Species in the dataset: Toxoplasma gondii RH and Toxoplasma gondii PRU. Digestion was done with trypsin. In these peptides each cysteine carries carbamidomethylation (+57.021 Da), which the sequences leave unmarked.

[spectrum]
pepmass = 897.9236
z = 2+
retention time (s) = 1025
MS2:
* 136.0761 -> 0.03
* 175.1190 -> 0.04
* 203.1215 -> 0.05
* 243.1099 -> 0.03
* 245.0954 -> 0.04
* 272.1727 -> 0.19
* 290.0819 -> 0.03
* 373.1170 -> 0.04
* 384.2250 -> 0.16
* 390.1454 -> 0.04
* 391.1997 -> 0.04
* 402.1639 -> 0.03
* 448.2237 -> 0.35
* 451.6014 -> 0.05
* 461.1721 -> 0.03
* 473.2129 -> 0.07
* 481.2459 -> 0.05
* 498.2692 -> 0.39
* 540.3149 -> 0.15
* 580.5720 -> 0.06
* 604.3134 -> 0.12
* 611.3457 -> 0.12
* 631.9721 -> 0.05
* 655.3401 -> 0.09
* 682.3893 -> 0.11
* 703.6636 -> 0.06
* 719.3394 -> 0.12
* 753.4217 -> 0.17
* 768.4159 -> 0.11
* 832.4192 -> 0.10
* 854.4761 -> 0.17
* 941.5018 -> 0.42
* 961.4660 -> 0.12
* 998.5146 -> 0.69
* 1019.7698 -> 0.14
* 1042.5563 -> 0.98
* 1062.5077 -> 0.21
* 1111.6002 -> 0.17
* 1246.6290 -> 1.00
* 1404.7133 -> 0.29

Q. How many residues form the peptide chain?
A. 17 amino acid residues.

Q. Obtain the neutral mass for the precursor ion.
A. M = (m/z − 1.00728) × 2 = 1793.833 Da.

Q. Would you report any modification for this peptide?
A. No modification to report.

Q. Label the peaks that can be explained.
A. 175.1190 y1+, 272.1727 y2+, 290.0819 b2+, 373.1170 b3-H2O+, 481.2459 y4-NH3+, 498.2692 y4+, 611.3457 y5+, 682.3893 y6+, 753.4217 y7+, 854.4761 y8+, 941.5018 y9+, 1042.5563 y10+, 1246.6290 y12+, 1404.7133 y14+

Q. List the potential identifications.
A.
1. ECTGTGFTSTAALPEPR, 99%

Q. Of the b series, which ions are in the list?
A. b2.

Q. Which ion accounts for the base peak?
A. That peak, m/z 1246.6290, is y12+: the last 12 residues (GFTSTAALPEPR), charge 1+.

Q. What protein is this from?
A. AP2 domain transcription factor AP2XI-4 (BN1205_100890, B6K9N0, Toxoplasma gondii), residues 2622 to 2638.

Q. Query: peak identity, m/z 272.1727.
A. mz=272.1727; ion=y2+; description=the last 2 residues (PR), charge 1+